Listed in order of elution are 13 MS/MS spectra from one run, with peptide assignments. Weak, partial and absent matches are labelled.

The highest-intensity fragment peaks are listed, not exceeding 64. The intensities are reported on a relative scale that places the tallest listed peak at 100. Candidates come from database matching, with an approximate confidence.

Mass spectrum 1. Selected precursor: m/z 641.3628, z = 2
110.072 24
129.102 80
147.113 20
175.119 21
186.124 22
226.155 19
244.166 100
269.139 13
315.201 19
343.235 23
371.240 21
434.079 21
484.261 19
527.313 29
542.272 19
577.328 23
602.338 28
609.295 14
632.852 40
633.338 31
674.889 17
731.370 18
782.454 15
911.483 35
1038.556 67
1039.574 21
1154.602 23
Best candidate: K(+114.04)KEAPVAEAPK
Posterior probability: 0.95
Also possible: -
Modifications: a diglycine remnant of ubiquitin on K1; Mass error: +1.7 ppm; Explained intensity: 56%; Backbone bonds with an ion: 5 of 10
Annotated peaks: y1-H2O at 129.102, y1 at 147.113, y2-H2O at 226.155, y2 at 244.166, y3 at 315.201, b2 at 371.240, b8++ at 484.261, prec-NH3++ at 632.852, y9 at 911.483, b9 at 1038.556, y10 at 1039.574

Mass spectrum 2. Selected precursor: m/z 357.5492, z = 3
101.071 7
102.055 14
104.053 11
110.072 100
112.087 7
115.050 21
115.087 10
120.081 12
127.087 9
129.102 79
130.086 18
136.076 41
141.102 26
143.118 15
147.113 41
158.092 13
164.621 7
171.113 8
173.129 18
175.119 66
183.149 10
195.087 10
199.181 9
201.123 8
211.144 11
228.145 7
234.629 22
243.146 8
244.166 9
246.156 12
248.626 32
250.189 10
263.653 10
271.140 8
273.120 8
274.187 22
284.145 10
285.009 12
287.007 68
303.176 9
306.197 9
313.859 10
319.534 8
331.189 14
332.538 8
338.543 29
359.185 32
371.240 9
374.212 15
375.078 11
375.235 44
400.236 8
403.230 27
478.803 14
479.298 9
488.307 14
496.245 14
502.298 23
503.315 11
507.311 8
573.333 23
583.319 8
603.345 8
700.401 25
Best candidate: KK(+114.04)PDLTVR
Posterior probability: 0.85
Also possible: K(+114.04)KPDLTVR (0.15)
The fragments leave the site open.
Modifications: a diglycine remnant of ubiquitin on K2; Mass error: +1.3 ppm; Explained intensity: 17%; Backbone bonds with an ion: 6 of 7
Annotated peaks (first sequence): Imm-R-NH3 at 112.087, y1-NH3 at 158.092, y1 at 175.119, y2 at 274.187, b2 at 371.240, y3 at 375.235, b4 at 583.319, y5 at 603.345, y6 at 700.401

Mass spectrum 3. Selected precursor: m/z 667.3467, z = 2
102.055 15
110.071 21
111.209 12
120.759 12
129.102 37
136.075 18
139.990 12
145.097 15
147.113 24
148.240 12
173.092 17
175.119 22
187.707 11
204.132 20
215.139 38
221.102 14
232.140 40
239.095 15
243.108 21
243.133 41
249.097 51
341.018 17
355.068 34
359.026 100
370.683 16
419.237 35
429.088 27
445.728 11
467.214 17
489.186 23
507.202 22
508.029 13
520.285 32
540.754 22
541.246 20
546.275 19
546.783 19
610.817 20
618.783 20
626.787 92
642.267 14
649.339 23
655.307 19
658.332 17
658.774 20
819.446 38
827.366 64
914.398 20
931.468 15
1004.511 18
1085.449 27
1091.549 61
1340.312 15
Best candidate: LESGQGK(+114.04)TPFR
Posterior probability: 0.90
Also possible: -
Modifications: a diglycine remnant of ubiquitin on K7; Mass error: +0.2 ppm; Explained intensity: 26%; Backbone bonds with an ion: 6 of 10
Annotated peaks: Imm-E at 102.055, y1 at 175.119, a2 at 215.139, GQG internal at 243.108, b2 at 243.133, y3 at 419.237, y4 at 520.285, y9++ at 546.275, prec-H2O++ at 658.332, y6 at 819.446, y8 at 1004.511, y9 at 1091.549

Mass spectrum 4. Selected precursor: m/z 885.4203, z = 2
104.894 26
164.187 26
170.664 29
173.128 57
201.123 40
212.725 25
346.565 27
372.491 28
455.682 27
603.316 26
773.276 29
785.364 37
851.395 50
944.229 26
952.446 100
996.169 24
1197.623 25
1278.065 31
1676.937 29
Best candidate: SISSSENITTM(+15.99)K(+114.04)EGR
Posterior probability: 0.90
Also possible: -
Modifications: oxidation on M11 and a diglycine remnant of ubiquitin on K12; Mass error: -0.1 ppm; Explained intensity: 47%; Backbone bonds with an ion: 4 of 14
Annotated peaks: a2 at 173.128, b2 at 201.123, y4 at 603.316, y13++ at 785.364, y6 at 851.395, y7 at 952.446

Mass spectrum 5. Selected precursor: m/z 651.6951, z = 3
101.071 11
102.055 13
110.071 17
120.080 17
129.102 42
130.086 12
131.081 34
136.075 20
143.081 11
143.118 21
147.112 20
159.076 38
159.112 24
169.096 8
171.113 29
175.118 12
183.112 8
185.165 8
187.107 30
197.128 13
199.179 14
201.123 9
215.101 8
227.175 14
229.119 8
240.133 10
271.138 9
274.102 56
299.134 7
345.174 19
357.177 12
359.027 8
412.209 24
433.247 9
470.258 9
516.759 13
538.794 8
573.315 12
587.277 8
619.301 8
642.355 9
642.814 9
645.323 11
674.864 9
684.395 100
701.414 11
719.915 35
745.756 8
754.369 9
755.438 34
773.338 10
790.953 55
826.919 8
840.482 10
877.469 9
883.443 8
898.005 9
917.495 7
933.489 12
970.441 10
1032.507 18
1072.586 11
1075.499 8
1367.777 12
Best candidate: SADVAAAPVVK(+114.04)EKPITDK
Posterior probability: 0.95
Also possible: SADVAAAPVVKEK(+114.04)PITDK (0.05)
The fragments leave the site open.
Modifications: a diglycine remnant of ubiquitin on K11; Mass error: +2.9 ppm; Explained intensity: 62%; Backbone bonds with an ion: 10 of 17
Annotated peaks (first sequence): Imm-E at 102.055, y1-H2O at 129.102, y1-NH3 at 130.086, a2 at 131.081, AA internal at 143.081, VA-CO internal at 143.118, y1 at 147.112, b2 at 159.076, AP internal at 169.096, VA internal at 171.113, DV-CO internal at 187.107, PV internal at 197.128, DV internal at 215.101, AAP internal at 240.133, b3 at 274.102, y3-H2O at 345.174, ADVA internal at 357.177, y5 at 573.315, y11++ at 684.395, y6 at 701.414, y12++ at 719.915, y13++ at 755.438, y14++ at 790.953, y15++ at 840.482, y16++ at 898.005, y8 at 1072.586, y11 at 1367.777

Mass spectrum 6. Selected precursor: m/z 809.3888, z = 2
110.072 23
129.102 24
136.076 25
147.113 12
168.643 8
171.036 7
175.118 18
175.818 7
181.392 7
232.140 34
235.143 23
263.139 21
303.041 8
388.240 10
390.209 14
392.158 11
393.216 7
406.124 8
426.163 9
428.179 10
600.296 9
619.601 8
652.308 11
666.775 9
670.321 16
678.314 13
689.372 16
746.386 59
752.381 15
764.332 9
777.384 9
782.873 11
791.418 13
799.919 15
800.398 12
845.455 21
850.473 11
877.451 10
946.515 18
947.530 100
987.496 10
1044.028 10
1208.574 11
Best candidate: VYFDM(+15.99)TVGGK(+114.04)SAGR
Posterior probability: 0.99
Also possible: -
Modifications: oxidation on M5 and a diglycine remnant of ubiquitin on K10; Mass error: +0.8 ppm; Explained intensity: 43%; Backbone bonds with an ion: 9 of 13
Annotated peaks: Imm-Y at 136.076, y1 at 175.118, y2 at 232.140, a2 at 235.143, b2 at 263.139, y4 at 390.209, YFD internal at 426.163, y12++ at 678.314, y6 at 689.372, y7 at 746.386, prec-CH4SO++ at 777.384, prec-H2O++ at 800.398, y8 at 845.455, y9 at 946.515, y11 at 1208.574

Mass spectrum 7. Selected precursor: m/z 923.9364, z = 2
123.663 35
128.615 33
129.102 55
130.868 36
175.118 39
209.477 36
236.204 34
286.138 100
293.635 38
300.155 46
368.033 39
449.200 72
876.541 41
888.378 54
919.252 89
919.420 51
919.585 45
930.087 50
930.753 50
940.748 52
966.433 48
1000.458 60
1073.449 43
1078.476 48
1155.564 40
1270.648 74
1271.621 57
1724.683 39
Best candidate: no reliable match

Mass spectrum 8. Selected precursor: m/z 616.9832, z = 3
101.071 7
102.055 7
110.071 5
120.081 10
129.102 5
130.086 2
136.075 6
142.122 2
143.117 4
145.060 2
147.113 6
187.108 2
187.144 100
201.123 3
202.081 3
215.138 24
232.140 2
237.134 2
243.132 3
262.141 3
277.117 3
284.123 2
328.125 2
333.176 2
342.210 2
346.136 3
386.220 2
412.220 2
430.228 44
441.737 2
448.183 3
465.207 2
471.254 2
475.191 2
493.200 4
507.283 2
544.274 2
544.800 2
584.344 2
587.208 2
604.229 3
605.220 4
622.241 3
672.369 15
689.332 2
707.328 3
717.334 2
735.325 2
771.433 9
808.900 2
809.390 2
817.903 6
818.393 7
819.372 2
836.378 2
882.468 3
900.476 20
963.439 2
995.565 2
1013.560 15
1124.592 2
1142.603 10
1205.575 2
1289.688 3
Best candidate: TLSGSNFEIEVK(+114.04)PADK
Posterior probability: 0.99
Also possible: -
Modifications: a diglycine remnant of ubiquitin on K12; Mass error: +0.7 ppm; Explained intensity: 79%; Backbone bonds with an ion: 10 of 15
Annotated peaks: Imm-E at 102.055, Imm-F at 120.081, y1-H2O at 129.102, y1-NH3 at 130.086, SG internal at 145.060, y1 at 147.113, a2 at 187.144, LS internal at 201.123, SN internal at 202.081, b2 at 215.138, EI internal at 243.132, y2 at 262.141, FE internal at 277.117, PAD internal at 284.123, y3 at 333.176, VK(+114.04) internal at 342.210, SGSN internal at 346.136, y6++ at 386.220, y4-H2O at 412.220, y4 at 430.228, y7-H2O++ at 441.737, EVK(+114.04) internal at 471.254, y8++ at 507.283, y5 at 672.369, b7 at 707.328, y6 at 771.433, y14-H2O++ at 808.900, y14-NH3++ at 809.390, y14++ at 817.903, b8 at 836.378, y7-H2O at 882.468, y7 at 900.476, y8 at 1013.560, y9-H2O at 1124.592, y9 at 1142.603

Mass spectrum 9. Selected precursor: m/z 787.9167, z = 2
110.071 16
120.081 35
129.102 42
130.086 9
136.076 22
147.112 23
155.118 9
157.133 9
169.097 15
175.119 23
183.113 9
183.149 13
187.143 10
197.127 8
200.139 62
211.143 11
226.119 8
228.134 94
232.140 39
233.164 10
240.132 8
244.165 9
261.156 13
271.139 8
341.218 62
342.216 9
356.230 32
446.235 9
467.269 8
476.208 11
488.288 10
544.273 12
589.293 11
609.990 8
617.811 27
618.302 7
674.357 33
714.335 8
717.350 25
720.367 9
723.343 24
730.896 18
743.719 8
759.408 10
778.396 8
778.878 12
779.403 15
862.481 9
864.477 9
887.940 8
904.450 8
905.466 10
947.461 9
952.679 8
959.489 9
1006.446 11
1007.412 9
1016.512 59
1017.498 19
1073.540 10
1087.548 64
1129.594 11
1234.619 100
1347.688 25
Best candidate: no confident match

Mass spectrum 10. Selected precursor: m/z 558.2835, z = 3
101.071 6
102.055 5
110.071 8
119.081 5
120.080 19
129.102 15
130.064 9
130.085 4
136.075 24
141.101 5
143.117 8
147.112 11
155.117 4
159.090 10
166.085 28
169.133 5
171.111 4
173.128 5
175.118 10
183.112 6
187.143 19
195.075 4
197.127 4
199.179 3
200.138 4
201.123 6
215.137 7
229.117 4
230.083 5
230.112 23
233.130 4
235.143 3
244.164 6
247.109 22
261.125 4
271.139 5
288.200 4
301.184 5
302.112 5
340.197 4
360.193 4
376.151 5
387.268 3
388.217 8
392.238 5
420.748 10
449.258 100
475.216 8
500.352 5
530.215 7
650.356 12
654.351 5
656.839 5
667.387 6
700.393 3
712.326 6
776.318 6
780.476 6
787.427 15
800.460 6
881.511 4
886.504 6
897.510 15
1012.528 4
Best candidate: VM(+15.99)LDWDPK(+114.04)GISGPK
Posterior probability: 0.99
Also possible: -
Modifications: oxidation on M2 and a diglycine remnant of ubiquitin on K8; Mass error: -0.2 ppm; Explained intensity: 42%; Backbone bonds with an ion: 10 of 13
Annotated peaks: y1-H2O at 129.102, y1-NH3 at 130.085, y1 at 147.112, Imm-W at 159.090, b2-CH4SO at 183.112, y2 at 244.164, b2 at 247.109, y3 at 301.184, b3 at 360.193, M(+15.99)LD internal at 376.151, y4 at 388.217, y8++ at 449.258, b4 at 475.216, PK(+114.04)GISG internal at 654.351, b6-CH4SO at 712.326, b6 at 776.318, y7 at 800.460, y8 at 897.510, y9 at 1012.528

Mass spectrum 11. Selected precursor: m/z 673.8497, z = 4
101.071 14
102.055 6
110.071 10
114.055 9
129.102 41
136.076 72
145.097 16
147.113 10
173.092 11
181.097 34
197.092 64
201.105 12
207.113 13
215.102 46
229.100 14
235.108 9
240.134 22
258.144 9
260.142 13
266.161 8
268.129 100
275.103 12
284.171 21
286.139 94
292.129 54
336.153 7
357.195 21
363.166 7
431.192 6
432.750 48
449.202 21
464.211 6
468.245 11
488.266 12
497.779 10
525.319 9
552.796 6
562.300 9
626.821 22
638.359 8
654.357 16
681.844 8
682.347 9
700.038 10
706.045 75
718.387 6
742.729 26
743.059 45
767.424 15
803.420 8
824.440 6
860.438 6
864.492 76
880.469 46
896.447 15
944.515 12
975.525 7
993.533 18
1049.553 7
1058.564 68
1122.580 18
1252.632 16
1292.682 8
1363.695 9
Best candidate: (+42.01)-ATAYQPMKPGK(+114.04)AGLEEPLEQIHK
Posterior probability: 0.95
Also possible: -
Modifications: acetylation on the N-terminus and a diglycine remnant of ubiquitin on K11; Mass error: +0.2 ppm; Explained intensity: 80%; Backbone bonds with an ion: 15 of 22
Annotated peaks: Imm-Q at 101.071, Imm-E at 102.055, Imm-H at 110.071, b1 at 114.055, y1-H2O at 129.102, Imm-Y at 136.076, TA-CO internal at 145.097, y1 at 147.113, TA internal at 173.092, b2-H2O at 197.092, PM-CO internal at 201.105, AY-CO internal at 207.113, b2 at 215.102, PM internal at 229.100, AY internal at 235.108, a3 at 258.144, MK internal at 260.142, y2-H2O at 266.161, b3-H2O at 268.129, y2 at 284.171, b3 at 286.139, YQ internal at 292.129, TAY internal at 336.153, PMK internal at 357.195, AYQ internal at 363.166, b4-H2O at 431.192, y7++ at 432.750, b4 at 449.202, TAYQ internal at 464.211, PLEQ internal at 468.245, y8-H2O++ at 488.266, y4 at 525.319, PGK(+114.04)AGL internal at 638.359, y5 at 654.357, y18+++ at 706.045, PLEQIH internal at 718.387, y7 at 864.492, y15++ at 880.469, y16++ at 944.515, y8-H2O at 975.525, y8 at 993.533, y18-H2O++ at 1049.553, y18++ at 1058.564, y9 at 1122.580, y11 at 1292.682

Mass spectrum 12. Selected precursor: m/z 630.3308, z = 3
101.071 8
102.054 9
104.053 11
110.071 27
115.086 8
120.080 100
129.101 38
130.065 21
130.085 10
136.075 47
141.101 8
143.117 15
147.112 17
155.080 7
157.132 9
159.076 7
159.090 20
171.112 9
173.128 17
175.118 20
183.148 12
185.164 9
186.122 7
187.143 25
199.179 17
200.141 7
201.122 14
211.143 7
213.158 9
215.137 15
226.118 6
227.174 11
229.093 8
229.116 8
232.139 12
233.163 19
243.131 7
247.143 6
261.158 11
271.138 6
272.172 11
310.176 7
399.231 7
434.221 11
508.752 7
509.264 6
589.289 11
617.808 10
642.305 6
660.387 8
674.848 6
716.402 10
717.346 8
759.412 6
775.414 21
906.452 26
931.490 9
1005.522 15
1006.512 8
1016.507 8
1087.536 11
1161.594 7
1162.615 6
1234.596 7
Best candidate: NNGSIK(+114.04)GVVMDLLTGEK
Posterior probability: 0.90
Also possible: -
Modifications: a diglycine remnant of ubiquitin on K6; Mass error: -1.0 ppm; Explained intensity: 23%; Backbone bonds with an ion: 7 of 16
Annotated peaks: Imm-E at 102.054, Imm-M at 104.053, y1-H2O at 129.101, y2-NH3++ at 130.065, y1-NH3 at 130.085, y1 at 147.112, b2 at 229.093, y4 at 434.221, y6 at 660.387, y7 at 775.414, y8 at 906.452, y9 at 1005.522

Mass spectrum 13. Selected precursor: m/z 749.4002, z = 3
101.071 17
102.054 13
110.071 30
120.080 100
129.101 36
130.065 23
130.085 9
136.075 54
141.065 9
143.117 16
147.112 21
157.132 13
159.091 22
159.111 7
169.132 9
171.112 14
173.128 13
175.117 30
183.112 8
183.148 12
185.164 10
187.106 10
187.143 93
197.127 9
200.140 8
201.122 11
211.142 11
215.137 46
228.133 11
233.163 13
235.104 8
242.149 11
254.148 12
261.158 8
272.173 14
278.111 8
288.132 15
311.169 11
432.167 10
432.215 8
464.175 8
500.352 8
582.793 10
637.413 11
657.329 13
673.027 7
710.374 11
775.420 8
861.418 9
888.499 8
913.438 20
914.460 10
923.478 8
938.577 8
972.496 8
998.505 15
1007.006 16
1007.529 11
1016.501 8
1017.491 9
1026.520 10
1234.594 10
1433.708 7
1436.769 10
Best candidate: unassigned

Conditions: Sample organism: Arabidopsis thaliana. Urea lysis, filter-aided trypsin digestion, K-ε-GG immunoaffinity enrichment of ubiquitinated peptides, label-free; EASY-nLC 1200 C18 115 min gradient, Q Exactive Plus, data-dependent TOP15. Experimental condition: material: seedling; treatment: dexamethasone (DEX); dose: 10 uM; time: 6 h; medium: Murashige and Skoog medium; extract: ubiquitin remnant (K-ε-GG) peptide immunoprecipitation. Enzyme: trypsin. Spectra from Q Exactive Plus, fragmentation method HCD.